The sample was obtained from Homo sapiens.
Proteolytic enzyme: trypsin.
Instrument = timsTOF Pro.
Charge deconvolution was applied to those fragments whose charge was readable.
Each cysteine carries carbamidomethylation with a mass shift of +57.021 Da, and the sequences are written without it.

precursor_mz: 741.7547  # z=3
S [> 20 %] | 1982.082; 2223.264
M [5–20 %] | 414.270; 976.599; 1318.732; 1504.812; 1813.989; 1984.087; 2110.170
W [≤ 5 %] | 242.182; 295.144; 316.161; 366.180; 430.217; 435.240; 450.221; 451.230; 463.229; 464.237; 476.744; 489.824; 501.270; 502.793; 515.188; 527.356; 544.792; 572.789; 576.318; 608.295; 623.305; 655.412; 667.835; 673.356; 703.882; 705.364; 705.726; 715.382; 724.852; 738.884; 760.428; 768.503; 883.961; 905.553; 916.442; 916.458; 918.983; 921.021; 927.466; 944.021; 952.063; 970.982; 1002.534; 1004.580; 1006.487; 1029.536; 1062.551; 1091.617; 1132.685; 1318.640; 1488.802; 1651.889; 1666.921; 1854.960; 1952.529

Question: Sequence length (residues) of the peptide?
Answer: Residues: 20.

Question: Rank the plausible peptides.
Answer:
1) LKPAFFLESVDAHLQIGPLK, probability 99%

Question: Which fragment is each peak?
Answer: b2 (242.18) | internal FF (295.14) | internal AFF (366.18) | y4 (414.27) | y5 (527.36) | internal PAFFL (576.32) | y6 (655.41) | y13 2+ (703.88) | internal PAFFLE (705.36) | y14 2+ (760.43) | y7 (768.50) | y8 (905.55) | y9 (976.60) | y10 (1091.62) | y15 (1666.92) | y16 (1813.99) | y18 (1982.08) | y19 (2110.17) | parent (2223.26)

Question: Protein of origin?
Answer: E3 ubiquitin-protein ligase TRIM47 (TRIM47, Q96LD4), residues 609 to 628.